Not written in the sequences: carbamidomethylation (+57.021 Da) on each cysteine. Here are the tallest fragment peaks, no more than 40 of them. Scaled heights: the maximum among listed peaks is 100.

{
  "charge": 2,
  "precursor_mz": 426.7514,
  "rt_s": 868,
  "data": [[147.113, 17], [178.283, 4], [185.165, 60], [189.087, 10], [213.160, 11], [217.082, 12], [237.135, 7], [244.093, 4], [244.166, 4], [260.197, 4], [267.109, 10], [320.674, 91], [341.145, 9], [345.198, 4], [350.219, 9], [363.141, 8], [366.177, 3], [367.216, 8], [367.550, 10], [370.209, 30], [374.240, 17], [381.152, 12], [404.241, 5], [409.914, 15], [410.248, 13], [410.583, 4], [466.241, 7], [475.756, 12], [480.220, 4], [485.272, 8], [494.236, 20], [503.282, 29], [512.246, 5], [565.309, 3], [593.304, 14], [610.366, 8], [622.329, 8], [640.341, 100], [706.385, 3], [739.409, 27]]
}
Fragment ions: {"147.113": "y1", "260.197": "y2", "374.240": "y3", "503.282": "y4", "640.341": "y5", "320.674": "y5^2", "739.409": "y6", "370.209": "y6^2", "213.160": "b2", "350.219": "b3", "593.304": "b5", "706.385": "b6", "485.272": "y4-18", "622.329": "y5-18", "185.165": "a2", "565.309": "a5", "237.135": "int(VH)", "244.093": "int(EN)", "267.109": "int(HE)", "363.141": "int(HEN-18)", "366.177": "int(VHE)", "381.152": "int(HEN)", "480.220": "int(VHEN)", "494.236": "int(HENL)"}
Top hit: IVHENLK [near certain]
Precursor mass error: +2.0 ppm
Bonds covered: 6 of 6
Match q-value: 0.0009
Observed mass: 851.488 Da
Cleavage: one end was not made by the enzyme
Order not fixed by the main ion series: none

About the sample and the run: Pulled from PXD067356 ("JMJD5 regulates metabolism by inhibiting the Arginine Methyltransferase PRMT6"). Species listed for the study: Homo sapiens and Mus musculus. Conditions of this sample: genotype: JMJD5 catalytically dead mutant. Peptides were produced with trypsin as the protease. The mass spectrometer used was Orbitrap Fusion Lumos, with HCD as the fragmentation method.